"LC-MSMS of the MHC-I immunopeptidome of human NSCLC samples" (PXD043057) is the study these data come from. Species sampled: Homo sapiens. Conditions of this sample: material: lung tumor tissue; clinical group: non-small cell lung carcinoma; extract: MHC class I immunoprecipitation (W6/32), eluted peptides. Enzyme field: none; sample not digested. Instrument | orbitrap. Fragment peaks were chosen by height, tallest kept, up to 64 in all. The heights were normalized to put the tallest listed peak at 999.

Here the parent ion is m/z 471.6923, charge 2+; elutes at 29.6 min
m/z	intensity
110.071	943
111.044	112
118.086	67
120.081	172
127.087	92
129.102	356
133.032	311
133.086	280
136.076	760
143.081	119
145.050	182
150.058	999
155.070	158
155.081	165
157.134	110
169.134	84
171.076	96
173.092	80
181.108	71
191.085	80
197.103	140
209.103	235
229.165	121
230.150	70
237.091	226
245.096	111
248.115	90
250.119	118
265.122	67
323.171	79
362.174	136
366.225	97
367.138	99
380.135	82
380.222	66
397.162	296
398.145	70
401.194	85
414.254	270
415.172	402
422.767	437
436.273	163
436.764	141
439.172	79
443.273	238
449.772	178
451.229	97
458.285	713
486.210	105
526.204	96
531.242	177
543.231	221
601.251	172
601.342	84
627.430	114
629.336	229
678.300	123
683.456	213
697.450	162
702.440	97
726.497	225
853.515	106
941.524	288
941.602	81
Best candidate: NYHAGYSM, probability 0.99
Precursor mass error: -0.1 ppm | Cleavages seen: 5 of 7 | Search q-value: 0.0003 | Source protein: V-type proton ATPase 21 kDa proteolipid subunit c'' (ATP6V0B, Q99437) | Location: 130-137 | Neutral mass: 941.370 Da | Residues whose order the peaks leave open: N1-H3
Fragment ions:
mz,ion
110.071,immonium H
136.076,immonium Y
150.058,y(1)
237.091,y(2)
250.119,a(2)
398.145,b(3)-NH3
415.172,b(3)
486.210,b(4)
526.204,b(5)-NH3
543.231,b(5)